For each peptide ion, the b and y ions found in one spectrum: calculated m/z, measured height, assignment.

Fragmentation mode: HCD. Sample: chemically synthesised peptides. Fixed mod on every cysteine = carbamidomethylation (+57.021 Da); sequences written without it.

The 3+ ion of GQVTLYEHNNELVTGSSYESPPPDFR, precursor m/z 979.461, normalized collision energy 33
175.119 11 y1
186.087 27 b2
285.156 8 b3
316.164 10 y5++
322.187 100 y2
364.690 12 y6++
386.203 2 b4
437.214 2 y3
499.287 2 b5
534.267 11 y4
578.773 2 b10++
631.320 20 y5
643.294 9 b11++
662.351 3 b6
699.836 2 b12++
728.373 78 y6
749.370 4 b13++
791.393 2 b7
815.405 49 y7
928.452 6 b8
944.447 24 y8
947.945 2 y17++
1042.495 3 b9
1107.510 17 y9
1156.538 3 b10
1194.543 10 y10
1281.575 6 y11
1285.581 15 b11
1326.614 2 y23++
1338.596 14 y12
1381.633 4 b25++
1398.665 16 b12
1439.644 15 y13
1497.733 13 b13
1538.712 4 y14
1598.781 2 b14

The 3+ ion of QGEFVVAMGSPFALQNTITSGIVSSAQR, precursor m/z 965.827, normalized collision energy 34
175.119 26 y1
186.087 4 b2
303.178 6 y2
315.130 13 b3
374.215 5 y3
461.247 12 y4
462.198 4 b4
548.279 30 y5
561.267 8 b5
647.347 28 y6
660.335 8 b6
731.372 7 b7
760.431 9 y7
817.453 28 y8
862.413 8 b8
904.485 37 y9
919.434 4 b9
945.508 16 y18++
1005.532 100 y10
1118.616 27 y11
1219.664 18 y12
1333.707 22 y13
1434.709 4 b14
1461.766 11 y14
1574.850 6 y15

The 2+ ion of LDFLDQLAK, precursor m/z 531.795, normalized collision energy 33
147.113 100 y1
218.150 4 y2
229.118 20 b2
331.234 3 y3
376.187 3 b3
459.293 3 y4
574.320 8 y5
687.404 7 y6
949.499 9 y8

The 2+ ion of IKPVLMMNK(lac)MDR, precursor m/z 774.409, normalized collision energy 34
175.119 14 y1
242.186 7 b2
290.146 2 y2
339.239 1 b3
421.186 2 y3
433.697 1 y6++
438.307 2 b4
555.759 1 y8++
621.302 3 y4
653.819 11 y10++
717.867 7 y11++
735.345 10 y5
866.386 24 y6
997.426 39 y7
1110.510 58 y8
1209.579 16 y9
1306.632 100 y10

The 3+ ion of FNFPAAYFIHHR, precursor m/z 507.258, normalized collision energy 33
175.119 40 y1
225.122 13 y3++
262.119 100 b2
312.178 42 y2
355.198 7 y5++
409.187 5 b3
436.730 15 y6++
449.237 68 y3
472.248 25 y7++
507.767 31 y8++
556.293 65 y9++
562.321 44 y4
629.828 7 y10++
709.389 71 y5
872.453 61 y6
943.490 62 y7
1014.527 58 y8
1111.580 18 y9

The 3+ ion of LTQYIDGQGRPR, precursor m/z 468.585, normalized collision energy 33
175.119 9 y1
215.139 8 b2
272.172 16 y2
335.691 100 y6++
393.204 32 y7++
449.746 36 y8++
485.294 3 y4
531.278 73 y9++
595.307 38 y10++
645.831 31 y11++
670.374 16 y6
785.401 10 y7
898.485 3 y8
1061.549 2 y9

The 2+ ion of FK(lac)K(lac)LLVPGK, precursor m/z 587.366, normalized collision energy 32
147.113 26 y1
204.134 12 y2
301.187 100 y3
348.192 19 b2
387.742 1 b5++
400.255 10 y4
413.773 1 y7++
437.276 1 b6++
513.340 3 y5
513.832 2 y8++
548.308 18 b3
626.424 5 y6
661.392 10 b4
774.476 7 b5
826.540 12 y7
873.544 3 b6
970.597 1 b7
1026.656 1 y8

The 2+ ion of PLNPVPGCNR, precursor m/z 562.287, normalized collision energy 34
175.119 8 y1
211.144 36 b2
289.162 2 y2
302.137 6 y5++
325.187 35 b3
351.671 1 y6++
400.198 2 y7++
422.240 8 b4
449.193 1 y3
457.219 1 y8++
506.214 3 y4
521.308 2 b5
603.267 82 y5
702.335 6 y6
799.388 100 y7
913.431 46 y8
1026.515 8 y9

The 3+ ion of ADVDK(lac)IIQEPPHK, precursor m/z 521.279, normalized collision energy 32
147.113 36 y1
187.071 79 b2
239.642 11 y4++
284.172 14 y2
301.145 10 b5++
304.164 6 y5++
368.193 5 y6++
381.224 29 y3
401.167 1 b4
424.735 6 y7++
478.277 100 y4
581.335 6 y9++
601.283 26 b5
607.320 20 y5
688.383 9 y11++
714.367 15 b6
735.378 37 y6
745.896 3 y12++
848.462 50 y7
955.509 1 b8
961.547 28 y8
1161.663 2 y9
1276.690 1 y10

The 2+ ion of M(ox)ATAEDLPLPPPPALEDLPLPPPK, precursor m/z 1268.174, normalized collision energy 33
147.113 5 y1
219.080 25 b2
244.166 12 y2
320.127 12 b3
341.218 25 y3
391.165 10 b4
438.271 81 y4
520.207 12 b5
635.234 28 b6
648.408 16 y6
692.398 9 y13++
740.924 10 y14++
748.318 17 b7
761.492 16 y7
789.451 23 y15++
845.371 15 b8
958.455 7 b9
1118.646 4 y10
1286.735 6 y12
1383.788 23 y13
1480.841 27 y14
1577.894 100 y15
1788.031 24 y17

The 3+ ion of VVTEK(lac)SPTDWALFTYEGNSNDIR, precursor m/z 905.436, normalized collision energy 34
175.119 66 y1
199.144 10 b2
288.203 100 y2
300.192 8 b3
403.230 5 y3
429.234 7 b4
604.305 11 y5
629.350 18 b5
643.817 5 b11++
716.383 13 b6
718.348 20 y6
775.369 90 y7
843.400 6 y14++
904.412 73 y8
905.949 15 b15++
1029.510 25 b9
1067.475 73 y9
1168.523 78 y10
1215.589 10 b10
1286.626 22 b11
1315.591 50 y11
1428.675 18 y12

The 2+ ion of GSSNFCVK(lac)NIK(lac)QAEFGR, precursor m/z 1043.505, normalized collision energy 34
175.119 41 y1
232.140 24 y2
379.209 37 y3
493.204 20 b5
508.251 21 y4
579.289 27 y5
707.347 40 y6
907.463 81 y7
1020.547 28 y8
1134.590 76 y9
1334.706 100 y10
1433.775 40 y11

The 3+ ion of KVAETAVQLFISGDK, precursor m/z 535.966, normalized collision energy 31
147.113 38 y1
260.142 2 y5++
262.140 18 y2
299.208 2 b3
300.671 2 b6++
319.161 18 y3
333.676 8 y6++
350.205 12 b7++
390.219 5 y7++
406.193 74 y4
414.235 8 b8++
428.250 4 b4
519.277 75 y5
529.298 6 b5
600.335 100 b6
666.346 64 y6
699.404 45 b7
730.393 3 b14++
779.430 66 y7
827.462 23 b8
907.488 21 y8
940.546 6 b9
1006.557 1 y9
1077.594 1 y10
1087.615 4 b10
1200.699 1 b11

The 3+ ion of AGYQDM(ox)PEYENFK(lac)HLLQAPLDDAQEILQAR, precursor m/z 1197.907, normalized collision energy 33
175.119 14 y1
246.156 6 y2
292.129 30 b3
374.215 9 y3
420.188 11 b4
487.299 13 y4
535.215 15 b5
600.383 13 y5
682.250 10 b6
684.859 6 y12++
729.425 8 y6
857.484 9 y7
928.521 32 y8
966.021 3 y17++
1043.548 27 y9
1158.575 18 y10
1271.659 7 y11
1342.688 5 y22++
1368.712 100 y12
1439.749 43 y13
1455.735 24 y24++
1567.807 18 y14
1680.891 22 y15
1793.976 8 y16
1931.035 4 y17